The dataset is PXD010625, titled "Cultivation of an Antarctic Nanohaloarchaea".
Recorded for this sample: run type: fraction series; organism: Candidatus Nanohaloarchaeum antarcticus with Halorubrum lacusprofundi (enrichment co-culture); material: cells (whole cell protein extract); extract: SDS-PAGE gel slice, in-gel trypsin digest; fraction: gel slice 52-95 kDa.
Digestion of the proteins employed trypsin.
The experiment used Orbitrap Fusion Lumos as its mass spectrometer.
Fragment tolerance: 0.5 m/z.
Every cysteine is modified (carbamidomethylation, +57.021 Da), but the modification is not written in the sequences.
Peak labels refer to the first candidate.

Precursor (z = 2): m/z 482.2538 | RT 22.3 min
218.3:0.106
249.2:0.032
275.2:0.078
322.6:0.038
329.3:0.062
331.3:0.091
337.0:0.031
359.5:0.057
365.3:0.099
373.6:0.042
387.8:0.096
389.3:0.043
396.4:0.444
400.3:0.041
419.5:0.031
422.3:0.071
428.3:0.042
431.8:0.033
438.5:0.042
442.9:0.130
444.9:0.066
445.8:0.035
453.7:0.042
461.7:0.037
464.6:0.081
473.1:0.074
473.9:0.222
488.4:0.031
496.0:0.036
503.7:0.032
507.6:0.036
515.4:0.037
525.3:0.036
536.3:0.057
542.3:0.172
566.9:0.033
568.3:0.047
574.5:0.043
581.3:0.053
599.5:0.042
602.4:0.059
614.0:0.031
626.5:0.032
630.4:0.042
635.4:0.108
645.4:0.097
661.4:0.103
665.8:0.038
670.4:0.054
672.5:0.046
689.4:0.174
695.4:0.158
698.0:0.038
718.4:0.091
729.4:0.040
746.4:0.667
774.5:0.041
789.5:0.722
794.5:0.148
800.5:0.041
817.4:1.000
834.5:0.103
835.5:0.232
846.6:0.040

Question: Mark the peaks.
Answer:
218.3 y2
275.2 y3
329.3 b3
396.4 y7²⁺
422.3 y4
428.3 b4
525.3 b5-NH3
536.3 y5
542.3 b5
635.4 y6
661.4 a6
689.4 b6
718.4 a7
729.4 b7-NH3
746.4 b7
774.5 y7-NH3
789.5 a8
800.5 b8-NH3
817.4 b8

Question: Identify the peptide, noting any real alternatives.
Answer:
#1 GDRVNFGAK: 99%

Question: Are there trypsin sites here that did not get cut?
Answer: 1 found, after R3.

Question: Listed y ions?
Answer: y2, y3, y4, y5, y6 and y7.

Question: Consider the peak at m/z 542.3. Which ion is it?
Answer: What appears at m/z 542.3 is b5, namely the first 5 residues (GDRVN), charge 1+.

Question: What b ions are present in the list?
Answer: b3, b4, b5, b6, b7 and b8.